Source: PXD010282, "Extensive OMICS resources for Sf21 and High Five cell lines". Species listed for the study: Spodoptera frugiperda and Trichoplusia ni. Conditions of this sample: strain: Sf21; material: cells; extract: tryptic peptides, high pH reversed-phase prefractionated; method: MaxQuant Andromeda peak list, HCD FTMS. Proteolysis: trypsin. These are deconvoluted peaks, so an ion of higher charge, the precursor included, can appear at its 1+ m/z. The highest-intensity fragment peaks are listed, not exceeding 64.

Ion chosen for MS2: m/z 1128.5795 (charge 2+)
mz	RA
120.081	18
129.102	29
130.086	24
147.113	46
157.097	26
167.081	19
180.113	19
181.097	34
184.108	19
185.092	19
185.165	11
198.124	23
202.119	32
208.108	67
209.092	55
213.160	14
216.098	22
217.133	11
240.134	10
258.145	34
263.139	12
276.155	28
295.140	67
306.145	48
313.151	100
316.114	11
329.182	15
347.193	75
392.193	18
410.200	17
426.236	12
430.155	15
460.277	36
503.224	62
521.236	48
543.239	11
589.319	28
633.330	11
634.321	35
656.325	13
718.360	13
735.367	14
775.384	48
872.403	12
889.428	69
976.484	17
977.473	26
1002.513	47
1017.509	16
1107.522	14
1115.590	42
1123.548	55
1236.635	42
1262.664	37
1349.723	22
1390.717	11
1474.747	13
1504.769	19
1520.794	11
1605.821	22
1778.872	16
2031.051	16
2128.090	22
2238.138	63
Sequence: QPPSQITNQFLLNGEEIAEK
Match probability: 0.99
Modifications: none
Calculated mass: 2255.1434 Da
Precursor mass error: +0.5 ppm
Share of listed intensity explained: 81%
Cleavages seen: 17 of 19
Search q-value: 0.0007
Measured neutral mass: 2255.144 Da
Residues the ladder does not order: P3-S4, Q5-I6
Identified fragments:
147.113: y1
276.155: y2
347.193: y3
460.277: y4
589.319: y5
718.360: y6
775.384: y7
889.428: y8
1002.513: y9
1115.590: y10
1262.664: y11
1390.717: y12
1504.769: y13
1605.821: y14
2031.051: y18
2128.090: y19
410.200: b4
129.102: y1-H2O
130.086: y1-NH3
258.145: y2-H2O
329.182: y3-H2O
872.403: y8-NH3
208.108: b2-H2O
209.092: b2-NH3
306.145: b3-NH3
392.193: b4-H2O
521.236: b5-NH3
633.330: b6-H2O
634.321: b6-NH3
735.367: b7-NH3
976.484: b9-H2O
977.473: b9-NH3
1123.548: b10-H2O
1236.635: b11-H2O
1349.723: b12-H2O
1520.794: b14-H2O
1778.872: b16-H2O
198.124: a2
157.097: int. PS-CO
167.081: int. PS-H2O
185.092: int. PS
216.098: int. SQ
295.140: int. PSQ-H2O
313.151: int. PSQ
316.114: int. GEE
426.236: int. PSQI
430.155: int. NGEE
120.081: immonium F